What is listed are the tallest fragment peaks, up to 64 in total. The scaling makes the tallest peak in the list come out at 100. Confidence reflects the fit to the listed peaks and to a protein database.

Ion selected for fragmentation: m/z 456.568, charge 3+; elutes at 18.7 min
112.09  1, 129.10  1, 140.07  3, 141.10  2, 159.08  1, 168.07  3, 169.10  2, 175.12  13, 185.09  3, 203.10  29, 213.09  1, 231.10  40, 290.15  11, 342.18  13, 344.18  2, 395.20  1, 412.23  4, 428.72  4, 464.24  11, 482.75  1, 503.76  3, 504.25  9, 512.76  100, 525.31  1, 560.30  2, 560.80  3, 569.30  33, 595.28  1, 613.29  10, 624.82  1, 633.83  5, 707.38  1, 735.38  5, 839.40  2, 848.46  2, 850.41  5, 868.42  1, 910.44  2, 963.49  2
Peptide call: TELPASRPPEDR (99%)
PTMs: none; Molecular formula: C57H94N18O21; Neutral mass: 1366.682 Da; Residues whose order the peaks leave open: S6-R7, P8-E10
Fragment ions: 175.12 (y1+ +R); 290.15 (y2+ +D); 613.29 (y5+ +PPE); 428.72 (y7++ +SR); 464.24 (y8++ +A); 512.76 (y9++ +P); 342.18 (y9+++); 569.30 (y10++ +L); 633.83 (y11++ +E); 231.10 (b2+ +TE); 344.18 (b3+ +L); 595.28 (y5-H2O+); 839.40 (y7-NH3+); 910.44 (y8-NH3+); 503.76 (y9-H2O++); 504.25 (y9-NH3++); 560.30 (y10-H2O++); 560.80 (y10-NH3++); 624.82 (y11-H2O++); 213.09 (b2-H2O+); 203.10 (a2+); 141.10 (internal PA-CO); 159.08 (internal AS); 169.10 (internal PA); 412.23 (internal PASR); 112.09 (imm(R-NH3))

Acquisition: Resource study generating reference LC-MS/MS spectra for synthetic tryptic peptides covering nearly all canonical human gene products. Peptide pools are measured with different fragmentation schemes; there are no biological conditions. Recorded for this sample: run type: standard. The experiment used HCD for fragmentation. Sample: chemically synthesised peptides.